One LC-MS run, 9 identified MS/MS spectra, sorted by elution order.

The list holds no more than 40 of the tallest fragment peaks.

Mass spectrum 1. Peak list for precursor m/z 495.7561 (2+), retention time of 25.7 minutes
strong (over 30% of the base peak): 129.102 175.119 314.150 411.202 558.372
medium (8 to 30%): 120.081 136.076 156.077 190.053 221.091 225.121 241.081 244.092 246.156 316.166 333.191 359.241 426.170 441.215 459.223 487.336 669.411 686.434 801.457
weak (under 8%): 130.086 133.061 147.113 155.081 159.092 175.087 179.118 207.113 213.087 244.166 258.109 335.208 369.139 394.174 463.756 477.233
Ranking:
1. (ac)-M(ox)DQAKLAR | 99%
Calculated mass: 989.4964 Da | Matched intensity: 33%
Peak assignments: y1 175.12; b1 190.05; b2-CH4SO 241.08; y2 246.16; y6-NH3++ 335.21; y3 359.24; b3-CH4SO 369.14; p-CH4SO++ 463.76; y4 487.34; y5 558.37; y6-NH3 669.41; y6 686.43; y7 801.46

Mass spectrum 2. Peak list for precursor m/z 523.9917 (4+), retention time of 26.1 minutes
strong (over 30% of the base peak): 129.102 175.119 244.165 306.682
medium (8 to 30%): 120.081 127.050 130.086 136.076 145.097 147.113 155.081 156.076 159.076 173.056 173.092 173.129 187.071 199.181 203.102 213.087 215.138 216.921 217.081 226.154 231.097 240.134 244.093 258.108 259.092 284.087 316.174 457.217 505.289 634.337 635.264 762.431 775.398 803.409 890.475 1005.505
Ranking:
1. ATEGDAGDEEIDQKEMAKR | 90%
Calculated mass: 2091.9379 Da | Matched intensity: 23% | Source protein: Uncharacterized protein (CNMCM8927_003704, A0AAN6BSA3)
Peak assignments: a2 145.10; b2-H2O 155.08; b2 173.09; y1 175.12; GDA internal 244.09; y4 505.29; y5 634.34; y6 762.43; y7 890.48; y8 1005.51

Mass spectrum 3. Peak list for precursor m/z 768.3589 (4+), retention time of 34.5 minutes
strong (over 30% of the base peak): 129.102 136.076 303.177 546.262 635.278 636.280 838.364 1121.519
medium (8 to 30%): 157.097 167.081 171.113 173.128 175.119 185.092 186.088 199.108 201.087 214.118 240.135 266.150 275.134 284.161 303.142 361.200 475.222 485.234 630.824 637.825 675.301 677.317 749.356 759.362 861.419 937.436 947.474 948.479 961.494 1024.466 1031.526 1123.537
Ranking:
1. PTGTQKSGSSYAGGGQSNVGQPSVYEAGDQR | 90%
Calculated mass: 3069.4024 Da | Matched intensity: 65%
Peak assignments: VG-CO internal 129.10; Imm-Y 136.08; VG internal 157.10; PS-H2O internal 167.08; a2 171.11; y1 175.12; PS internal 185.09; GQ internal 186.09; b2 199.11; EA internal 201.09; NV internal 214.12; PSV-H2O internal 266.15; PSV internal 284.16; y2 303.18; y4 475.22; b5 485.23; y5 546.26; y6 675.30; y7 838.36; y8 937.44; y9 1024.47; y10 1121.52

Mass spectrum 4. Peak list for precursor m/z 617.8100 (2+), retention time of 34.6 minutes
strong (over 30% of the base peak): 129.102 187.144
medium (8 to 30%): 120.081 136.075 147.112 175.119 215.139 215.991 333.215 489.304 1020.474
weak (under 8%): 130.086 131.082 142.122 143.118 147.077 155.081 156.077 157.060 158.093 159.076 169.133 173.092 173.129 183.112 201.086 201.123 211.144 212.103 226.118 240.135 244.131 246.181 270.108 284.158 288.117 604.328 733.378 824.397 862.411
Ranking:
1. TLSAEEDGVSVK | 99%
Calculated mass: 1233.6089 Da | Matched intensity: 76%
Peak assignments: y1-H2O 129.10; y1-NH3 130.09; SA-CO internal 131.08; y1 147.11; SA internal 159.08; AE-CO internal 173.09; LS-CO internal 173.13; LS-H2O internal 183.11; a2 187.14; AE internal 201.09; LS internal 201.12; b2 215.14; GVS-H2O internal 226.12; GVS internal 244.13; y2 246.18; SAE-H2O internal 270.11; b3-H2O 284.16; SAE internal 288.12; y3 333.22; y5 489.30; y6 604.33; y7 733.38; y8 862.41; y10 1020.47

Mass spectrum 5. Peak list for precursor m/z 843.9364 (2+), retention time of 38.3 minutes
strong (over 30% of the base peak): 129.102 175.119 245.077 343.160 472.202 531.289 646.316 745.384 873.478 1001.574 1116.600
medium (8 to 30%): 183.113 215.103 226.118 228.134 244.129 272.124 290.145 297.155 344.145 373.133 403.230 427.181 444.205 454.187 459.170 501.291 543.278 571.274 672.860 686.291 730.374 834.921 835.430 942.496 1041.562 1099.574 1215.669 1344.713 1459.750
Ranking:
1. AGVDEVDKKVDQLDR | 99%
Calculated mass: 1685.8584 Da | Matched intensity: 84% | Source protein: Calcofluor white hypersensitive protein (ALT_1797, A0AAN4T7Y6)
Peak assignments: y1 175.12; VD internal 215.10; b3 228.13; DK internal 244.13; DE internal 245.08; GVD internal 272.12; y2 290.15; b4 343.16; VDE internal 344.15; y3 403.23; DEVD internal 459.17; b5 472.20; y8++ 501.29; y4 531.29; a6 543.28; b6 571.27; y5 646.32; y11++ 672.86; y12++ 730.37; y6 745.38; p-NH3++ 835.43; y7 873.48; b9 942.50; y8 1001.57; b10 1041.56; y9-NH3 1099.57; y9 1116.60; y10 1215.67; y11 1344.71; y12 1459.75

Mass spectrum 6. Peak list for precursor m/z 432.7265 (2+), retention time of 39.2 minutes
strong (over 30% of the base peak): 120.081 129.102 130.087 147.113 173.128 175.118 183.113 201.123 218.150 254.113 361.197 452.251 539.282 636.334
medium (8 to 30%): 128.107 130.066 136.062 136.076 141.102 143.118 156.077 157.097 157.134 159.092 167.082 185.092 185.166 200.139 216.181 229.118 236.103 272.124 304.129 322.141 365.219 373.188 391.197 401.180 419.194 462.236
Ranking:
1. LDPSSFAK | 99%
Calculated mass: 863.4389 Da | Matched intensity: 54%
Peak assignments: Imm-F 120.08; y1-H2O 129.10; y1-NH3 130.09; y1 147.11; y2-H2O 200.14; a2 201.12; y2 218.15; b2 229.12; PSS-H2O internal 254.11; PSS internal 272.12; SSF-H2O internal 304.13; SSF internal 322.14; y3 365.22; PSSF internal 419.19; y4 452.25; y5 539.28; y6 636.33

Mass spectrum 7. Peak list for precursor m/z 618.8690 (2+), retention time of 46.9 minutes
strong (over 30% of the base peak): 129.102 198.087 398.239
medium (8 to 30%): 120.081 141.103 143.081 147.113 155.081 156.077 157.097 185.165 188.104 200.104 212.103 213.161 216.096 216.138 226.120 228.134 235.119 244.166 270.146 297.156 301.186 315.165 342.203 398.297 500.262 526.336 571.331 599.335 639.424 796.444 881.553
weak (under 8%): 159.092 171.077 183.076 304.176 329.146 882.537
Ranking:
1. GVAQEILKPGPK | 99%
Calculated mass: 1235.7238 Da | Matched intensity: 47%
Peak assignments: a2 129.10; y1 147.11; PG internal 155.08; b2 157.10; AQ internal 200.10; b3 228.13; y2 244.17; y3 301.19; AQE internal 329.15; y4 398.24; y5 526.34; y6 639.42; y8 881.55

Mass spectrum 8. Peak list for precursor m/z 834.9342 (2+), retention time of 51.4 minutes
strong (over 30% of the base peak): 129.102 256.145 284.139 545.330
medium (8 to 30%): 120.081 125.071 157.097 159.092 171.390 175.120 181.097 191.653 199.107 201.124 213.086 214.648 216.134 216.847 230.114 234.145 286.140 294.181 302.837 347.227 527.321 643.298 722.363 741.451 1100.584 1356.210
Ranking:
1. VGEPWSGTNPVPTISK | 90%
Calculated mass: 1667.8519 Da | Matched intensity: 66%
Peak assignments: a2 129.10; b2 157.10; Imm-W 159.09; PT-H2O internal 181.10; PT internal 199.11; IS internal 201.12; y2-H2O 216.13; y2 234.15; PW-CO internal 256.15; PW internal 284.14; b3 286.14; PVP internal 294.18; y3 347.23; y5-H2O 527.32; y5 545.33; y7 741.45

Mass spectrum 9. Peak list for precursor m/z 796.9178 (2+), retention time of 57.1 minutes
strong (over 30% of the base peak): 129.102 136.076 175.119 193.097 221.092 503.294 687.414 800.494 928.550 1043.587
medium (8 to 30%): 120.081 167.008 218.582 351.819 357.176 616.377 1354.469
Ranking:
1. GYTDLDQLAINTIR | 99%
Calculated mass: 1591.8206 Da | Matched intensity: 79%
Peak assignments: Imm-Y 136.08; y1 175.12; a2 193.10; b2 221.09; LDQ internal 357.18; y4 503.29; y5 616.38; y6 687.41; y7 800.49; y8 928.55; y9 1043.59

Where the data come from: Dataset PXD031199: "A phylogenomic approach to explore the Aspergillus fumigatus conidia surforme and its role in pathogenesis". Conditions of this sample: material: conidial surface peptides (trypsin shaving); medium: potato dextrose agar. Protein digestion was performed with trypsin. Instrument: Q Exactive HF.